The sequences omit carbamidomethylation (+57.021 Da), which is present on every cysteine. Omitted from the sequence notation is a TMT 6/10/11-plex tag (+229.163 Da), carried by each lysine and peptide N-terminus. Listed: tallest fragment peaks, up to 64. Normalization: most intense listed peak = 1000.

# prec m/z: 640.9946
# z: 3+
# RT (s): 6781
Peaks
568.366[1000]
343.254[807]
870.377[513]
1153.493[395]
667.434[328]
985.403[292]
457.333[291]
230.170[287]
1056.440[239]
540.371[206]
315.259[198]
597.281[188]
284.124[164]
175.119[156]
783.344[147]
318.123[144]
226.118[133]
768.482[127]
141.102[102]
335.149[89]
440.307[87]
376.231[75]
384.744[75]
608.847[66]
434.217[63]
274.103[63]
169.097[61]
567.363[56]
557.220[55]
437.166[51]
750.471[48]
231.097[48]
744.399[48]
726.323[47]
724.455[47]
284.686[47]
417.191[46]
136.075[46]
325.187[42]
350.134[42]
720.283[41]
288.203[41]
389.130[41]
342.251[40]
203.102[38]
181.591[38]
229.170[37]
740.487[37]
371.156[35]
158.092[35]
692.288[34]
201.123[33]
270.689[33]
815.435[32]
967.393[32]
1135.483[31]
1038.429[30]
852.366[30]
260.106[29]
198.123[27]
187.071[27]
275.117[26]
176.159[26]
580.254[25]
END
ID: LPQVTPADSGEYVCR (firm)
Mods: only the fixed ones | Theoretical neutral mass: 1919.9614 Da | Error: +0.3 ppm | Backbone bonds with an ion: 14 of 14 | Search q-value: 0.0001
Assigned peaks: 568.366 [b3], 343.254 [b1], 870.377 [y7], 1153.493 [y10], 667.434 [b4], 985.403 [y8], 230.170 [intact tag], 1056.440 [y9], 540.371 [a3], 315.259 [a1], 597.281 [y4], 284.124 [internal PAD], 175.119 [y1], 783.344 [y6], 318.123 [y2-17], 226.118 [internal PQ], 768.482 [b5], 141.102 [internal PA-28], 335.149 [y2], 440.307 [b2], 434.217 [y3], 274.103 [internal ADS], 169.097 [internal PA], 557.220 [internal PADSGE], 437.166 [internal SGEY], 750.471 [b5-18], 726.323 [y5], 417.191 [y3-17], 136.075 [imm(Y)], 325.187 [internal PQV], 350.134 [internal GEY], 389.130 [internal DSGE], 740.487 [a5], 371.156 [internal PADS], 158.092 [y1-17], 201.123 [internal VT], 967.393 [y8-18], 1135.483 [y10-18], 1038.429 [y9-18], 852.366 [y7-18], 260.106 [internal VC], 198.123 [internal PQ-28], 187.071 [internal AD], 580.254 [y4-17]

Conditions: The sample was taken from Sus scrofa domesticus. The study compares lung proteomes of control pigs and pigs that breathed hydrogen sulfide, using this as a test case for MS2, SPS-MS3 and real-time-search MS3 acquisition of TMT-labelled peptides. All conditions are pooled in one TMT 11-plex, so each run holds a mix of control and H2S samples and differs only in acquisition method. Sample conditions: material: lung tissue; tmt mix: control and hydrogen sulfide inhalation lung samples; fraction: fraction 4. Peptides were produced with trypsin as the protease. Mass spectrometer Orbitrap Fusion Lumos, fragmentation HCD.